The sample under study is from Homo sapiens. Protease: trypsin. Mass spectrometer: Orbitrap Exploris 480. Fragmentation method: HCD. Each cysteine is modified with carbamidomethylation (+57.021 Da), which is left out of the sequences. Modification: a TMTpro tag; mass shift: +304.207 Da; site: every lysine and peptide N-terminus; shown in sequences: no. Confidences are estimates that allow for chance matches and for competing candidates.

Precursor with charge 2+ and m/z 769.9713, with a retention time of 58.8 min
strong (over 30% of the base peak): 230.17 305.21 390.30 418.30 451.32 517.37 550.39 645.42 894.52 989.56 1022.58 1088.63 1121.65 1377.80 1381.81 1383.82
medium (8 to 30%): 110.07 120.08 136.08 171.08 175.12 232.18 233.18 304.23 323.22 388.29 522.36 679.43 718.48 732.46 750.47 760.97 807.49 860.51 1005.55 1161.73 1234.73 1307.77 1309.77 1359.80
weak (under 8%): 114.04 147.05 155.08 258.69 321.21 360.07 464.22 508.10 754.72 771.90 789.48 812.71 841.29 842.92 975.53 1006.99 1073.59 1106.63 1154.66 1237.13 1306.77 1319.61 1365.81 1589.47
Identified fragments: {"y1": 451.32, "y2": 550.39, "y3": 679.43, "y4": 750.47, "y5": 807.49, "y6": 894.52, "y7": 1022.58, "y8": 1121.65, "b1": 418.30, "b2": 517.37, "b3": 645.42, "b4": 732.46, "b5": 789.48, "b6": 860.51, "b7": 989.56, "b8": 1088.63, "y7-NH3": 1005.55, "a1": 390.30, "precursor-H2O²⁺": 760.97, "intact tag": 305.21}
Putative IDs:
1. LVQSGAEVK: 0.99
Mods: only the fixed ones
Calculated mass: 1537.9325 Da
Precursor error: -2.9 ppm
Matched intensity: 56%
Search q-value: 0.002
Precursor neutral mass: 1537.928 Da
Order taken from the database: none